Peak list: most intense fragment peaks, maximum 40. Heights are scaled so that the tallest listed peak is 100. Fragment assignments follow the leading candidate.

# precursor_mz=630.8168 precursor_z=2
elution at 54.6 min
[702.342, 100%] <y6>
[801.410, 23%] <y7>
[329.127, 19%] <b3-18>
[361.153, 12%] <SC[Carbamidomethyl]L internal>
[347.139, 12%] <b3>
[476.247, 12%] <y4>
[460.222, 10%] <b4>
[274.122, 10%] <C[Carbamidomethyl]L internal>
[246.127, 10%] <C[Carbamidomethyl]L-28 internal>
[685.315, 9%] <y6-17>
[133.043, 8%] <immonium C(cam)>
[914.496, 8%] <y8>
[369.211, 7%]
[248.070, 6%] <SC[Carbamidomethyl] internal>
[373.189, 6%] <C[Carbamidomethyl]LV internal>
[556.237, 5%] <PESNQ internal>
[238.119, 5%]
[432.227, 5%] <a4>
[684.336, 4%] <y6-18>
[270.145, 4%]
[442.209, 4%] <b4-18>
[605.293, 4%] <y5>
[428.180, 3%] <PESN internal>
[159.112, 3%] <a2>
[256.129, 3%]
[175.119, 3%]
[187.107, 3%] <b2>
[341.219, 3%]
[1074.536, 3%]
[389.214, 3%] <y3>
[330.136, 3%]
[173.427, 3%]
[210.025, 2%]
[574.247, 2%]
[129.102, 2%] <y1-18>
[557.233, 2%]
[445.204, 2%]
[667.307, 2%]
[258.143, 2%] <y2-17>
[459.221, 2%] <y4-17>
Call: VSC[Carbamidomethyl]LVPESNQK (0.99)
Formula: C52H89N15O19S | Explained intensity: 86% | Cleavages seen: 7 of 10 | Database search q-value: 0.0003 | Protein's organism: Homo sapiens | Measured neutral mass: 1259.619 Da | Specificity: one end was not made by the enzyme

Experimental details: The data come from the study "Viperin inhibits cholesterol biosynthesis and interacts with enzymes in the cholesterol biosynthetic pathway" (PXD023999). Species sampled: Homo sapiens. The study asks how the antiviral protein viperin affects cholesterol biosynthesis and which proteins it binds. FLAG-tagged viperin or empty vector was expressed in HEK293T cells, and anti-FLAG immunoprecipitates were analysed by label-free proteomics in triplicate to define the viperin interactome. Conditions of this sample: strain: HEK293T; material: cells; genotype: 3x-FLAG-viperin overexpression; treatment: anti-FLAG pull-down; extract: anti-FLAG immunoprecipitation. The protease here was trypsin. The instrument in this experiment was Orbitrap Fusion; ions were fragmented by HCD.